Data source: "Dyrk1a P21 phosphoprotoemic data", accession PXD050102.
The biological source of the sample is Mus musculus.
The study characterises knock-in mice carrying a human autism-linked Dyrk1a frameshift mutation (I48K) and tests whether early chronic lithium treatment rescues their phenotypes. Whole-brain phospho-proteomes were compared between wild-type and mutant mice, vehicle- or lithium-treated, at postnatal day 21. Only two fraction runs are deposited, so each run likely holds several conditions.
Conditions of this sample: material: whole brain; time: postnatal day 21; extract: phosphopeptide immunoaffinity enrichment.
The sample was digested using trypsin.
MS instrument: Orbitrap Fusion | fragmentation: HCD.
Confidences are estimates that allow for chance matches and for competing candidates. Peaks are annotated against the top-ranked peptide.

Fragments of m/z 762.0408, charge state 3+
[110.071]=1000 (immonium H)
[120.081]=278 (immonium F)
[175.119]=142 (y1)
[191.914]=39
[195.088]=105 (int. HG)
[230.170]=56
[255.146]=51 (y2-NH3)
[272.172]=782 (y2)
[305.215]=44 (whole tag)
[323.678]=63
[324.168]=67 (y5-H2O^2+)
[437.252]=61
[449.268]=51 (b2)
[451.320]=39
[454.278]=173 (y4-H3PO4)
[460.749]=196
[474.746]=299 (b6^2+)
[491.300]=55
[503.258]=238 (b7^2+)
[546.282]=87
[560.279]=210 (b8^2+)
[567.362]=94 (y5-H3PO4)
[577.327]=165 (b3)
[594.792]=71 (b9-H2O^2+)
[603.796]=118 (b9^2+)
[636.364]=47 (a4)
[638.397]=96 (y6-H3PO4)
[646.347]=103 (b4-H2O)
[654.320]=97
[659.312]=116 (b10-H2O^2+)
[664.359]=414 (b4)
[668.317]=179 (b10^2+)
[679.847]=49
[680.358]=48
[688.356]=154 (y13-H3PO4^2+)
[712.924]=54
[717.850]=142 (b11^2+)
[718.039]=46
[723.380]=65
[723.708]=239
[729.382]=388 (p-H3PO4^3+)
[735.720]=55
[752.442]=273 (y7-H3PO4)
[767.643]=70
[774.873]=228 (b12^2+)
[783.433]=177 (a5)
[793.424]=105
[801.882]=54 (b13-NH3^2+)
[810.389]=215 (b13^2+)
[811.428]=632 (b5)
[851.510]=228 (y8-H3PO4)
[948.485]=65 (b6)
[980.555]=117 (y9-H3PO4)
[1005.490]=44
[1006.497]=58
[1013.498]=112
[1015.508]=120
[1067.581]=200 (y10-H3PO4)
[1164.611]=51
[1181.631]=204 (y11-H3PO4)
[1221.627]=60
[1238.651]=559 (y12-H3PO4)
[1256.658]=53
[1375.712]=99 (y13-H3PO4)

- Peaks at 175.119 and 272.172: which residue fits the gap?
  Here the gap is 97.053, a match for proline (P) with its residue mass of 97.053.

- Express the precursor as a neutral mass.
  2283.101 Da; that is (m/z − 1.00728) times 3.

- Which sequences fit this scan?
  (+304.21)-SGQSFHGNSEVNAILS(+79.97)PR
Estimated probability: 99%

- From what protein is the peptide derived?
  Pumilio homolog 2 (Pum2, Q80U58), residues 67 to 84.